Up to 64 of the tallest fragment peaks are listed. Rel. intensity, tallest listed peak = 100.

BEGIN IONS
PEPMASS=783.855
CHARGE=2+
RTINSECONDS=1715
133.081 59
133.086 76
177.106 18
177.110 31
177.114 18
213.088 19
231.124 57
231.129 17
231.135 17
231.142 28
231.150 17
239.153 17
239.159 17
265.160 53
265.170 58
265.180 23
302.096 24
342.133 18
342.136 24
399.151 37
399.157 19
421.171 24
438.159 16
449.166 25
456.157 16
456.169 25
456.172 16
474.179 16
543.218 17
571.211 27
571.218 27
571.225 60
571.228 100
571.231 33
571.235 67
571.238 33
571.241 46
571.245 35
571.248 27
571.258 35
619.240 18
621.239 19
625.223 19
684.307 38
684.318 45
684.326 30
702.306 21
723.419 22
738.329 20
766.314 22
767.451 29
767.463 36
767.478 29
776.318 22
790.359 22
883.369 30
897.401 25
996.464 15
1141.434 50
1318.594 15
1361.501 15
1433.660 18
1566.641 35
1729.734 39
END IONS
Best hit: YATDEGFVIPDEGGP - 60% / none of these - 40%
Fragment matches: y5-H2O at 456.172, y5 at 474.179, y6 at 571.235, b6-H2O at 619.240, y7 at 684.318, b9 at 996.464

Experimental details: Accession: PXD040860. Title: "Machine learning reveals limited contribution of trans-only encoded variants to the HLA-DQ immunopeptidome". Taxonomy: Homo sapiens. Conditions of this sample: run type: fraction series; strain: IHW09084; material: HLA-homozygous B lymphoblastoid cells; medium: RPMI with 15% fetal bovine serum and sodium pyruvate; extract: HLA-DQ-bound peptides (SPVL3 antibody affinity eluate); fraction: RP-HPLC fraction 22. No enzymatic digestion preceded the measurement of these peptides. MS/MS acquired on TripleTOF 5600.